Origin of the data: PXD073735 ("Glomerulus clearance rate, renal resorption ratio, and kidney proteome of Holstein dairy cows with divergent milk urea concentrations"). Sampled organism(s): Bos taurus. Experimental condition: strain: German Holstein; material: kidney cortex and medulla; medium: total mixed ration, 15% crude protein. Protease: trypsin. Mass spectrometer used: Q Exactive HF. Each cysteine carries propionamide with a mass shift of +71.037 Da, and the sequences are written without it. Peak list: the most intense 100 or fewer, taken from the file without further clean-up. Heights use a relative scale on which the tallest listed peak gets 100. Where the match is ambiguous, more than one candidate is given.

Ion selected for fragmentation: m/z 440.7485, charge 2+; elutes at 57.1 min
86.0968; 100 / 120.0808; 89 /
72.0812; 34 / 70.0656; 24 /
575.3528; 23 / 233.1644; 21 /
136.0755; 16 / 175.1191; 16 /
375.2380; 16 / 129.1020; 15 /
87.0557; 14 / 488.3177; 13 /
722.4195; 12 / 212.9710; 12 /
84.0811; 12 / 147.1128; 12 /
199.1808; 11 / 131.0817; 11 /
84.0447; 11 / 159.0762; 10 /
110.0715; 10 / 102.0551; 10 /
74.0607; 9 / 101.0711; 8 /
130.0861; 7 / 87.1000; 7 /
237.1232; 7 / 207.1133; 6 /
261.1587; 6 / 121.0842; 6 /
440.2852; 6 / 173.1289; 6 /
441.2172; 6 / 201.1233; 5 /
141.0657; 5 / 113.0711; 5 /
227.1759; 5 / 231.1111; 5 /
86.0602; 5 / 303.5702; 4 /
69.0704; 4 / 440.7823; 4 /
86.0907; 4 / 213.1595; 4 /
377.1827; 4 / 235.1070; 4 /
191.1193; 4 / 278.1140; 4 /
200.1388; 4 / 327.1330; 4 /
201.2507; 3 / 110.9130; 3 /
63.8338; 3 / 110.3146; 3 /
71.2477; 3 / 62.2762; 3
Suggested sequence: GTFSLSIR
ID confidence: 98%
Modifications: none | Molecular formula: C39H65N11O12 | Precursor error: +1.2 ppm | Intensity explained: 52% | Bonds covered: 5 of 7 | Protein match: Myosin light chain kinase, smooth muscle (MYLK, A0AAA9SPU5) | Species: Bos taurus | Order not shown by the fragments: G1-T2, S6-I7
Fragment ions: Imm-T = 74.06; Imm-L/I = 86.10; Imm-L/I M+1 = 87.10; Imm-F = 120.08; Imm-F M+1 = 121.08; a2 = 131.08; b2-H2O = 141.07; b2 = 159.08; int(SL-CO) = 173.13; y1 = 175.12; int(SL) = 201.12; int(FS-CO) = 207.11; int(FS) = 235.11; y3 = 375.24; y4 = 488.32; y5 = 575.35; y6 = 722.42